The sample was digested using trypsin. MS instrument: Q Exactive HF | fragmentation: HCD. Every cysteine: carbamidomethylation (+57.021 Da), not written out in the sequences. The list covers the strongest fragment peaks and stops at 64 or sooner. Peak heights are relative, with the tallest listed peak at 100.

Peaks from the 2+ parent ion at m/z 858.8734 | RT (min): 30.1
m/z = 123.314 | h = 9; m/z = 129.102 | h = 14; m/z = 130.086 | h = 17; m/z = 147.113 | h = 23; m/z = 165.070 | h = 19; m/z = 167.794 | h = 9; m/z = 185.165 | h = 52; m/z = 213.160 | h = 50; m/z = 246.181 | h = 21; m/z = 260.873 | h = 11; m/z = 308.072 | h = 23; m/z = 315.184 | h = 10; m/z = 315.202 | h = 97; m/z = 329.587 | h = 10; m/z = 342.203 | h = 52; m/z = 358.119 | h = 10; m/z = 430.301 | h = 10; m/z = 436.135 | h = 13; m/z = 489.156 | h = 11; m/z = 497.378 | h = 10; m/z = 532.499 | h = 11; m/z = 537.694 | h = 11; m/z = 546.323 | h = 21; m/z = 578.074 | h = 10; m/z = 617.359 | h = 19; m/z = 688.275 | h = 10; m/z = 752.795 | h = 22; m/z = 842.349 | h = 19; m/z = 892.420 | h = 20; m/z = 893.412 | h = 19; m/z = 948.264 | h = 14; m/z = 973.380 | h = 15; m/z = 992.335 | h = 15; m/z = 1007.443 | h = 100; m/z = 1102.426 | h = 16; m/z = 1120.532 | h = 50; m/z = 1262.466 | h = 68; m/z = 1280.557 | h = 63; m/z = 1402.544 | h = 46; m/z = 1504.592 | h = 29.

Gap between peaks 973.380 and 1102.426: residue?
The distance between the peaks is 129.046, which fits the residue mass of glutamate (E), 129.043.

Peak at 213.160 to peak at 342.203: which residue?
Observed 129.043, residue mass 129.043, matched to glutamate (E).

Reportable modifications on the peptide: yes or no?
No modification to report.

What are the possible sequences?
IVEICEMHDCDPAK
ID confidence: secure

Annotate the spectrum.
315.202  y3+
1262.466  y10+
185.165  a2+
342.203  b3+
213.160  b2+
1402.544  b11+
1504.592  y12+
147.113  y1+
752.795  y12++
842.349  y7+
130.086  y1-NH3+
1102.426  y9+
973.380  y8+
129.102  y1-H2O+
688.275  y11++
Probably co-isolated: M[+15.9949]CQCLDCDASNVVK/2 at m/z 858.35, with y2+ 246.181, b2+ 308.072, b3+ 436.135, y5+ 546.323, y6+ 617.359, y8+ 892.420, y9+ 1007.443, y10+ 1120.532, y11+ 1280.557